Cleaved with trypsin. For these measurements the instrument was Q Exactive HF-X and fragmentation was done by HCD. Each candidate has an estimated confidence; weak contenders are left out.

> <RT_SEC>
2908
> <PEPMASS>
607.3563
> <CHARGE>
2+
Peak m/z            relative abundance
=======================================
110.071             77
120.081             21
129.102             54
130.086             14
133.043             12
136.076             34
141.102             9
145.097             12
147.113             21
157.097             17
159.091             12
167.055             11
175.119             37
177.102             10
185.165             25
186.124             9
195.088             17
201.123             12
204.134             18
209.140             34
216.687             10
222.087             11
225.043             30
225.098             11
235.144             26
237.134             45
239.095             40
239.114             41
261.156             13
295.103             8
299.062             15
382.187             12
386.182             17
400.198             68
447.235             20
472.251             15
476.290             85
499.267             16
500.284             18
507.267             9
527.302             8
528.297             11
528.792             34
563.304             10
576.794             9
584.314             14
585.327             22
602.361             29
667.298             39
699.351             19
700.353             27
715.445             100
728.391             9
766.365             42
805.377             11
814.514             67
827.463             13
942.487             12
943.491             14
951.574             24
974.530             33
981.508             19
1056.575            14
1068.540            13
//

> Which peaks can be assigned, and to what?
175.119 = y1; 602.361 = y5; 715.445 = y6; 814.514 = y7; 951.574 = y8; 476.290 = y8++; 400.198 = b3; 499.267 = b4; 382.187 = b3-H2O; 235.144 = a2; 110.071 = imm(H); 136.076 = imm(Y)

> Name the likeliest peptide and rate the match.
YVHVIVQVTR
Assignment confidence: near certain, 99%